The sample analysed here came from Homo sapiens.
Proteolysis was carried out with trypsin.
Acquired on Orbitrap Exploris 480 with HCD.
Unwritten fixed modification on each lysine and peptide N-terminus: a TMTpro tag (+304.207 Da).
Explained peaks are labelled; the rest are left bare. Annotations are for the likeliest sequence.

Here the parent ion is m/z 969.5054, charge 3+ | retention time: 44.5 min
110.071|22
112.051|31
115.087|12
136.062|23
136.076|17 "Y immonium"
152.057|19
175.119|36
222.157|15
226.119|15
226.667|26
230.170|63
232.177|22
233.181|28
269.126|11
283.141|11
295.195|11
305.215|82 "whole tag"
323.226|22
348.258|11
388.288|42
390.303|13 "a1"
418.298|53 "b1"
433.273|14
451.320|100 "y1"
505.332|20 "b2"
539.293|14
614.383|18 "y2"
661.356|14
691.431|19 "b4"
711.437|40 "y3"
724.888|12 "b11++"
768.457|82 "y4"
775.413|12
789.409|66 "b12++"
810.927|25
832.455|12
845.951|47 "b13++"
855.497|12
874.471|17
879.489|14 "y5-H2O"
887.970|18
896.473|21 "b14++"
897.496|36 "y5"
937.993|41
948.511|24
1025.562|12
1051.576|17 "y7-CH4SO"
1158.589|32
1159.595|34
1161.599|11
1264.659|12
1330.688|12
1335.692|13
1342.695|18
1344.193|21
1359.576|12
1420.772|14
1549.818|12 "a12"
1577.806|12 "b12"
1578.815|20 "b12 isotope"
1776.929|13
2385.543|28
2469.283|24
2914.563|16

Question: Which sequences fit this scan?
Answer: LSVSGRDENSVELTM[Oxidation]AEGPYK
Posterior probability: 99%

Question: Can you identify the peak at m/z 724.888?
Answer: The peak at m/z 724.888 is the ion b11++, which here means the first 11 residues (LSVSGRDENSV), charge 2+.

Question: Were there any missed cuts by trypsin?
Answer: 1 (after R6).

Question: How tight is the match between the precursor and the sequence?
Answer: Calculated m/z: 969.5069; error: -1.5 ppm.

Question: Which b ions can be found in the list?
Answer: b1, b2, b4, b11, b12, b13 and b14.